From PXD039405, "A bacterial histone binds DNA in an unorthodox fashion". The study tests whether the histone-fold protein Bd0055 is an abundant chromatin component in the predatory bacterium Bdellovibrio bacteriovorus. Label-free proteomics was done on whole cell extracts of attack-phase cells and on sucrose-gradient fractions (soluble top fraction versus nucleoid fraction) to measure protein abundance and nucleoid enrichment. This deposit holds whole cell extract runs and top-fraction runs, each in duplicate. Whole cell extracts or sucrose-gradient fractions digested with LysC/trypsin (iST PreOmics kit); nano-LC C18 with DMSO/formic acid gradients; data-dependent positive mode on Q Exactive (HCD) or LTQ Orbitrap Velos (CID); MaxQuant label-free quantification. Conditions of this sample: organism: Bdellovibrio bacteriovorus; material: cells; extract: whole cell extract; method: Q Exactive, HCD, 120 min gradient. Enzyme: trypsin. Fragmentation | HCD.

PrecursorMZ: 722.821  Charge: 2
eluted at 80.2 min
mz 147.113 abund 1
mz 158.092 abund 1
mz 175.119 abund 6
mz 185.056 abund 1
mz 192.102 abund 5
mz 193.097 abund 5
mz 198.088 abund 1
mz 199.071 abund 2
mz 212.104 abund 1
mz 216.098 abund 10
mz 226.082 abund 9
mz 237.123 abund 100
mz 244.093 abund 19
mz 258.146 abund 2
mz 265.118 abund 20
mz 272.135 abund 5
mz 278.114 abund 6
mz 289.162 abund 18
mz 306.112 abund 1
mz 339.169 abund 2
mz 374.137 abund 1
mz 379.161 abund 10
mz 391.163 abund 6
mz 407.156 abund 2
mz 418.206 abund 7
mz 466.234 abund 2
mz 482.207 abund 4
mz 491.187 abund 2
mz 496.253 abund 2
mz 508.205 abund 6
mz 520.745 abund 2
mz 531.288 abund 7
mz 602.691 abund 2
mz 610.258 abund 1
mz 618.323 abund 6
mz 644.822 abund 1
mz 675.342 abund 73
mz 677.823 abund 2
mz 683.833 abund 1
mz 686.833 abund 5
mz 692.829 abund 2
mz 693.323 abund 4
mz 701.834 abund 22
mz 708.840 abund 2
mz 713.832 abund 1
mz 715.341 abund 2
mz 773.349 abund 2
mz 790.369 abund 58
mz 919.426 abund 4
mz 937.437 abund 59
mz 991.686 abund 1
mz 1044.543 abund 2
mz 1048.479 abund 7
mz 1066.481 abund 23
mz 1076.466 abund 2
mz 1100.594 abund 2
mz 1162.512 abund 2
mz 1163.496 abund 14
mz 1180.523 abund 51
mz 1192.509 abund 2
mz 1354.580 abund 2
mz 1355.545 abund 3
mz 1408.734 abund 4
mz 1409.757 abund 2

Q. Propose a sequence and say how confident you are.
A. TYNEFDGSLENR
Conf.: secure
Runners-up: nothing close

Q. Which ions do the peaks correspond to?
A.
| m/z | ion |
|---|---|
| 237.123 | a2 |
| 675.342 | y6 |
| 937.437 | y8 |
| 790.369 | y7 |
| 1180.523 | y10 |
| 1066.481 | y9 |
| 265.118 | b2 |
| 244.093 | internal NE |
| 289.162 | y2 |
| 1163.496 | y10-NH3 |
| 216.098 | internal NE-CO |
| 379.161 | b3 |
| 226.082 | internal NE-H2O |
| 531.288 | y4 |
| 418.206 | y3 |
| 1048.479 | y9-H2O |
| 618.323 | y5 |
| 391.163 | internal NEF |
| 175.119 | y1 |
| 508.205 | b4 |
| 278.114 | internal YN |
| 272.135 | y2-NH3 |
| 919.426 | y8-H2O |
| 773.349 | y7-NH3 |
| 407.156 | internal YNE |
| 1162.512 | y10-H2O |
| 258.146 | internal GSL |
| 158.092 | y1-NH3 |

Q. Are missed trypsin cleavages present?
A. None were missed.

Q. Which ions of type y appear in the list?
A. y1, y2, y3, y4, y5, y6, y7, y8, y9 and y10.